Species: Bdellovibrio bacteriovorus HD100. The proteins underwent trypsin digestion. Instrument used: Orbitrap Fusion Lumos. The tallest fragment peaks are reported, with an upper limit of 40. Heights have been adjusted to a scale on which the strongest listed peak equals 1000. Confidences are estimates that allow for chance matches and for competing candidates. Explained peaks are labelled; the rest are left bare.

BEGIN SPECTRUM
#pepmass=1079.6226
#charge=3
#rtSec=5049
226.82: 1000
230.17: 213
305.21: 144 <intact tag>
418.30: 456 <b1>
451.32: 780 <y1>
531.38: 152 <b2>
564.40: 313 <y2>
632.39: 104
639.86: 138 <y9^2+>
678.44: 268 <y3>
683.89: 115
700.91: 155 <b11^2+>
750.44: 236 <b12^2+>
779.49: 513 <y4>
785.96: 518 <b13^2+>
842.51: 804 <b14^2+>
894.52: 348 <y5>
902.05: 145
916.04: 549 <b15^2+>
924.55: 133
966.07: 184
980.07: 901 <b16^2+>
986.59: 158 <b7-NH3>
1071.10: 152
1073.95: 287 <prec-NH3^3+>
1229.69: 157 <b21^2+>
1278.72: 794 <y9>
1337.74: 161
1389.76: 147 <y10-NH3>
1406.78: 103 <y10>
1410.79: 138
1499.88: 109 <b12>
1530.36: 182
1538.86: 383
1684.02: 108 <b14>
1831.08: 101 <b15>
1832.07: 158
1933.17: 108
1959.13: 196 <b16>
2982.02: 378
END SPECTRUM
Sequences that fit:
* (tmtpro)-LISASARPQTAVALFQPSSLDTNLK(tmtpro)	almost certain
Formula: C132[13C]14H244N34[15N]4O43
Theoretical neutral mass: 3235.8426 Da
Precursor error: +1.1 ppm
Backbone bonds with an ion: 13 of 24
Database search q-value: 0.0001